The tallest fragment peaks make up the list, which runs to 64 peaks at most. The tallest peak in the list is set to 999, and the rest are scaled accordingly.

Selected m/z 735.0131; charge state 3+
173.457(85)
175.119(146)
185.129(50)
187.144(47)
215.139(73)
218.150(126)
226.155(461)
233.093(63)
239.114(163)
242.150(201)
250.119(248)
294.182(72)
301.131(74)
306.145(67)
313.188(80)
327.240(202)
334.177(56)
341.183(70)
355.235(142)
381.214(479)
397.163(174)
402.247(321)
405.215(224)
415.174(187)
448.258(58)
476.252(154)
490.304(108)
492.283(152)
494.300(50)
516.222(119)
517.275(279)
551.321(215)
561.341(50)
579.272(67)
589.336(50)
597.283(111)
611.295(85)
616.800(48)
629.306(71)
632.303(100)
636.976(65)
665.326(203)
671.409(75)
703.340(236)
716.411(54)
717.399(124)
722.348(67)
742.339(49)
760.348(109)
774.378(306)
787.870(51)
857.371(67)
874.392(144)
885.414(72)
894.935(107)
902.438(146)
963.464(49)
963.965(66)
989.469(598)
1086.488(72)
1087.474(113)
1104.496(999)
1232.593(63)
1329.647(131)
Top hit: NYHTLMNPKDSQAADDQVR
Confidence: 0.99
Modifications: none
Molecular formula: C91H143N29O33S
Theoretical neutral mass: 2202.0124 Da
Matched intensity: 66%
Bond coverage: 16 of 18
From protein: Major outer membrane protein (HMPREF0397_1003, D5RCR8)
Location: 114-132
Protein's organism: Fusobacterium nucleatum
Ion assignments: 175.12 is y1, 402.25 is y3, 517.28 is y4, 632.30 is y5, 703.34 is y6, 774.38 is y7, 902.44 is y8, 989.47 is y9, 1104.50 is y10, 1232.59 is y11, 616.80 is y11++, 1329.65 is y12, 665.33 is y12++, 722.35 is y13++, 787.87 is y14++, 894.94 is y16++, 963.46 is y17++, 415.17 is b3, 516.22 is b4, 629.31 is b5, 760.35 is b6, 874.39 is b7, 885.41 is y8-NH3, 1086.49 is y10-H2O, 1087.47 is y10-NH3, 397.16 is b3-H2O, 611.30 is b5-H2O, 742.34 is b6-H2O, 857.37 is b7-NH3, 250.12 is a2, 187.14 is internal TL-CO, 215.14 is internal TL, 226.16 is internal PK, 239.11 is internal HT, 301.13 is internal YH, 341.18 is internal PKD, 963.97 is y17++ isotope

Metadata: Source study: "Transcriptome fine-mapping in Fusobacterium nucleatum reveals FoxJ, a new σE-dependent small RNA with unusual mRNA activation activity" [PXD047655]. Organism: Fusobacterium nucleatum subsp. nucleatum ATCC 23726. The study maps transcript 5' and 3' ends in Fusobacterium nucleatum and characterises FoxJ, a sigma E-dependent small RNA. Proteomics compared cells overexpressing FoxJ from a plasmid with empty-plasmid controls, by analysis of an excised SDS gel band and by label-free total proteome analysis. The sample: strain: ATCC 23726; material: cells; genome: NZ_CP028109.1. Proteolysis was carried out with trypsin. Instrument used: Orbitrap Fusion. Fragmentation used: HCD.